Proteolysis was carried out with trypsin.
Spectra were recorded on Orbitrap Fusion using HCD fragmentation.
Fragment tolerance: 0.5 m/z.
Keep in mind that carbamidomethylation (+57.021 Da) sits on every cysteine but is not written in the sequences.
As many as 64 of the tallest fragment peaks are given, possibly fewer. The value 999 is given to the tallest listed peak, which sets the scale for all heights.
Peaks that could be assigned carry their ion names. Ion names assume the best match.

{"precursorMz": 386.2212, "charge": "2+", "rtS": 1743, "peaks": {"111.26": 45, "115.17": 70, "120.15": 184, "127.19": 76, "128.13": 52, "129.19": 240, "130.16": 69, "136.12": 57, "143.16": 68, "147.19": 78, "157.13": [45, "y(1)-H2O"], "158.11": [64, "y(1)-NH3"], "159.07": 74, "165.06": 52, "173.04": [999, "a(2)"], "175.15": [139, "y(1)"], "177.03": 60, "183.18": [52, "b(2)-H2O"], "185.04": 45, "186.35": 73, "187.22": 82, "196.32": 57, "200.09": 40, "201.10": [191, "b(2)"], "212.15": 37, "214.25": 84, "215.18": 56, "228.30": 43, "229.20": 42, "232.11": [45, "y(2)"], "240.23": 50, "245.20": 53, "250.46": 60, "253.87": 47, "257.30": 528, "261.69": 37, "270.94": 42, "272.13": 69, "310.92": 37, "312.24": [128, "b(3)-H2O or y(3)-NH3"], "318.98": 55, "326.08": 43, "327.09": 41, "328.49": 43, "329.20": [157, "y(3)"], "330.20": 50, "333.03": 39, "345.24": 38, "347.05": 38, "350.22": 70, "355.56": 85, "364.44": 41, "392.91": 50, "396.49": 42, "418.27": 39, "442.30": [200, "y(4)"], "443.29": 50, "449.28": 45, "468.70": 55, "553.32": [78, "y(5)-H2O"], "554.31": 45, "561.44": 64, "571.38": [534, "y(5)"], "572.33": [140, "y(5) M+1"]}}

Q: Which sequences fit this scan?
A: TVELPGR (confidence 99%)

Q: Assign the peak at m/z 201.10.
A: The peak at m/z 201.10 is b(2): the first 2 residues (TV), charge 1+.

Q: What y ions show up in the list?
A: y1, y2, y3, y4 and y5.

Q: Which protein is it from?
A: RND efflux transporter, MFP subunit (TK0001_2951, A0A2N9AQF8), residues 282 to 288 (not unique: other genes encoding it, 1).

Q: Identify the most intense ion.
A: At m/z 173.04 the ion is a(2), which denotes the first 2 residues (TV), charge 1+, minus CO.